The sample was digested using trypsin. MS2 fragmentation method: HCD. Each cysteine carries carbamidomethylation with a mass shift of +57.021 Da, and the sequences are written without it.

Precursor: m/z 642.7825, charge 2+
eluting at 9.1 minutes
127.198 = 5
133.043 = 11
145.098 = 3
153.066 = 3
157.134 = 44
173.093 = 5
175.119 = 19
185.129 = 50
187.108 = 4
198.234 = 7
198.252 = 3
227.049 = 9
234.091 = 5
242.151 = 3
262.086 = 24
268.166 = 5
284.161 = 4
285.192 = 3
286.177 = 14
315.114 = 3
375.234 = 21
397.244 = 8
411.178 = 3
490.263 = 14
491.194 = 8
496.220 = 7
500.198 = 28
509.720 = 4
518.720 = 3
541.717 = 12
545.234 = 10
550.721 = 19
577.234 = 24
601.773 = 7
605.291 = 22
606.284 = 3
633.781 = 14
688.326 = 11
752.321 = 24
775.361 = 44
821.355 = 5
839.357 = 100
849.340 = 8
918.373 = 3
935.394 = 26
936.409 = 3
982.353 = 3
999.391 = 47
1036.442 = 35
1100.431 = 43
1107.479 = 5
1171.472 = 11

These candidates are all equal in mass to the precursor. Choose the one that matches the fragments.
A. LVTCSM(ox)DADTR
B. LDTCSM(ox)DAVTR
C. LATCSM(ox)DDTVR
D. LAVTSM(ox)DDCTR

Best fit: C
Matched ions (b and y): 2 for A, 4 for B, 13 for C and 5 for D.

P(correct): 99%
Fragment matches: y1 = 175.12; y3 = 375.23; y4 = 490.26; y5 = 605.29; y6 = 752.32; y7 = 839.36; y8 = 999.39; y8++ = 500.20; y9 = 1100.43; y9++ = 550.72; y10 = 1171.47; b2 = 185.13; b3 = 286.18; y6-CH4SO = 688.33; y7-CH4SO = 775.36; y7-H2O = 821.36; y7-H2O++ = 411.18; y8-CH4SO = 935.39; y8-NH3 = 982.35; y8-H2O++ = 491.19; y9-CH4SO = 1036.44; y9-CH4SO++ = 518.72; y9-H2O++ = 541.72; y10-CH4SO = 1107.48; y10-H2O++ = 577.23; b3-H2O = 268.17; a2 = 157.13; prec-H2O++ = 633.78; int. AT-CO = 145.10; int. AT = 173.09; int. TC-CO = 234.09; int. TC = 262.09; imm C(cam) = 133.04